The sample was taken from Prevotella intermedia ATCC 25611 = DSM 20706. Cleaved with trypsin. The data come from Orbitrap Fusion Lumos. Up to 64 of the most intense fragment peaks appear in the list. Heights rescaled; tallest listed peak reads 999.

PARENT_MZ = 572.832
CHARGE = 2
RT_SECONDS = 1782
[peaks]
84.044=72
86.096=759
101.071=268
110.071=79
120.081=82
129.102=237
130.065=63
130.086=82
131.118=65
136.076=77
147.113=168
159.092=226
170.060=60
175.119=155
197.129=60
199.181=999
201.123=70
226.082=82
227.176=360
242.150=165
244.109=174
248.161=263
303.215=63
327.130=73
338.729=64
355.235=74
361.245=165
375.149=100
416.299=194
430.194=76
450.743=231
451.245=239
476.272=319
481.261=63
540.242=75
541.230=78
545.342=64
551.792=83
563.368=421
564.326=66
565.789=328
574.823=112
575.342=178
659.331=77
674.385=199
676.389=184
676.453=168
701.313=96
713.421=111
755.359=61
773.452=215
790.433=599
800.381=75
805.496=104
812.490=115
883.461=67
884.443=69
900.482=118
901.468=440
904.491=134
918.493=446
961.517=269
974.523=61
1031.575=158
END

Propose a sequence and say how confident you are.
ILQNTVDITK
Estimated probability: 0.99

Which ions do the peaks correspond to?
84.04  imm(Q-NH3)
86.10  imm(L/I)
101.07  imm(Q)
129.10  y1-H2O
130.09  y1-NH3
147.11  y1
199.18  a2
201.12  internal TV
227.18  b2
242.15  internal LQ
248.16  y2
355.24  b3
361.25  y3
430.19  internal NTVD
450.74  y8-H2O++
451.25  y8-H2O++ M+1
476.27  y4
564.33  prec-NH3++
575.34  y5
676.39  y6
790.43  y7
900.48  y8-H2O
901.47  y8-NH3
918.49  y8
1031.58  y9
Further peaks fit a co-eluting peptide: VDNKDEVNELFIKR, charge 3, m/z 573.64; its peaks: y1 175.12, y2 303.22, y3 416.30, y4 563.37, y5 676.45, b6 701.31, b7 800.38, y6 805.50